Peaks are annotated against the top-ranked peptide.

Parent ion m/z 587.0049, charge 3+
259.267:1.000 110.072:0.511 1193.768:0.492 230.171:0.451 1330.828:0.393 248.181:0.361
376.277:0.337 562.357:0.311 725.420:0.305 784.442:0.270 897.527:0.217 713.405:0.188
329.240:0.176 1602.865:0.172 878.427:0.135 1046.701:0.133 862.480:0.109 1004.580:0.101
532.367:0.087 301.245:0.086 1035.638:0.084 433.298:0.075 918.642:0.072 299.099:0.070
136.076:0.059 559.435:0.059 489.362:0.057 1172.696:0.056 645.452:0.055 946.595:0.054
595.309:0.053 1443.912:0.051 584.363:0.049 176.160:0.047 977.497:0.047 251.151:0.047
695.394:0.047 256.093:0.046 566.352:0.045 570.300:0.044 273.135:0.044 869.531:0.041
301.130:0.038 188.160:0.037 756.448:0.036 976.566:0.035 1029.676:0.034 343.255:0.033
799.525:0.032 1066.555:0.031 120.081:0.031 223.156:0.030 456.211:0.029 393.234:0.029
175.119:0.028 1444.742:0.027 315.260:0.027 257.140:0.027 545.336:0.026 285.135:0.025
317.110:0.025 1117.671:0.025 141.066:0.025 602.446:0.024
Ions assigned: y1 at 376.28 | y2 at 562.36 | y3 at 725.42 | y4 at 862.48 | b1 at 329.24 | b4 at 584.36 | b5 at 713.41 | b6 at 784.44 | b7 at 897.53 | b4-18 at 566.35 | b5-18 at 695.39 | a1 at 301.25 | a6 at 756.45 | a7 at 869.53 | int PGTEA at 456.21 | imm(H) at 110.07 | imm(Y) at 136.08 | intact tag at 230.17
Likeliest peptide: (tmt)-VPGTEALHYWK(tmt) (prob. 99%)
Formula: C78[13C]8H129N17[15N]2O20
Calculated mass: 1757.9870 Da
Precursor mass error: +3.3 ppm
Matched intensity: 42%
Bond coverage: 8 of 10
From protein: Putative ring-cleaving dioxygenase MhqA (mhqA, O34689)
Protein positions: 84-94
Observed mass: 1757.993 Da

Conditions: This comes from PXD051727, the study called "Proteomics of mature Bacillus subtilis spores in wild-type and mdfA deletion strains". Species of origin: Bacillus subtilis PY79. Recorded for this sample: strain: PY79; material: mature spores; extract: high pH reversed-phase peptide fraction; fraction: 6. Peptides were produced with trypsin as the protease. Acquisition instrument: Orbitrap Fusion.